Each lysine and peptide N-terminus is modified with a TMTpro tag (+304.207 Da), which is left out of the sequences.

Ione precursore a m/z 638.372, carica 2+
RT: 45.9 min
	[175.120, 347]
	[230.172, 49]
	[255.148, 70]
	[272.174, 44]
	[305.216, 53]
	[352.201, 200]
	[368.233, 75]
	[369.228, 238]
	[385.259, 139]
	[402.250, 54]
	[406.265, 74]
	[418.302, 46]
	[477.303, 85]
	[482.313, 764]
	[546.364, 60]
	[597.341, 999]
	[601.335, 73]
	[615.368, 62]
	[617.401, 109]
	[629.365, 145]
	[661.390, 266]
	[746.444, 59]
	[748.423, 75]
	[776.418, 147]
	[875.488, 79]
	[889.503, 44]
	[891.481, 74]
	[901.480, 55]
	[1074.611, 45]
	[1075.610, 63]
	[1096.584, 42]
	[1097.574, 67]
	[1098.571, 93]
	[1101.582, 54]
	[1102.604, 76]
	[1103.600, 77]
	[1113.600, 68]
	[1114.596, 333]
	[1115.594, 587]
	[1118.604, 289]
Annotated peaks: y1 (175.120) | whole tag (305.216) | y3-NH3 (368.233) | y3 (385.259) | b1 (418.302) | b2 (546.364) | y5 (601.335) | p-H2O^2 (629.365) | b5 (891.481)
Suggested sequence: LQESEPIR (near certain)
Mods: only the fixed ones; Elemental formula: C49[13C]7H95N13[15N]2O18; Backbone bonds with an ion: 5 of 7; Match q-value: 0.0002; From protein: Platelet endothelial cell adhesion molecule (Pecam1, Q08481); Location: 205-212; Organism: Mus musculus; Precursor neutral mass: 1274.729 Da; Stretches of unproven order: S4-E5, P6-I7

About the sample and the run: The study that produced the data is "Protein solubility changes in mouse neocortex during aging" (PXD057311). Species of origin: Mus musculus. Conditions of this sample: run type: fraction series; material: neocortex; fraction: basic pH fraction 42. Proteins were digested with trypsin. Spectra from Orbitrap Exploris 480, fragmentation method HCD.